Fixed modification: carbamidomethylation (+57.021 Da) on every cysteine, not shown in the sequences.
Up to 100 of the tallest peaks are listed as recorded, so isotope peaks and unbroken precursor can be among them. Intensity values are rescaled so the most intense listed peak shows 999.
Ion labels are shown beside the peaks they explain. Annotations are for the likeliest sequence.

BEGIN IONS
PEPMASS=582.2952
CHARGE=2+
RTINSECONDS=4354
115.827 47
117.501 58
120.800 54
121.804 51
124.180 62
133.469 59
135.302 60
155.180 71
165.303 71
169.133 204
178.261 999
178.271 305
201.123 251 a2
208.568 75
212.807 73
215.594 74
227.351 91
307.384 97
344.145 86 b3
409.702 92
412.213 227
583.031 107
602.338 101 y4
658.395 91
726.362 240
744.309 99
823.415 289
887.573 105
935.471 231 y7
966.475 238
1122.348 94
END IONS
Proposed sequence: DIDAFWLQR
Chance of being right: 0.90
Mods: none | Monoisotopic mass: 1162.5771 Da | Precursor mass error: -1.1 ppm | Intensity explained: 14% | Backbone bonds with an ion: 3 of 8 | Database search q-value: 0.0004 | Protein: U5 small nuclear ribonucleoprotein 200 kDa helicase (SNRNP200, A0A096NDJ1) | Location: 262-270 | Stretches of unproven order: D1-I2, A4-F5, W6-R9

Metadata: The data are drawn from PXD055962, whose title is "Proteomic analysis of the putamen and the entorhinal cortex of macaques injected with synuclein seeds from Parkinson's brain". Recorded for this sample: organism: Papio (baboon). Proteolysis was carried out with trypsin. Note that the data were acquired on Orbitrap Fusion Lumos with HCD fragmentation.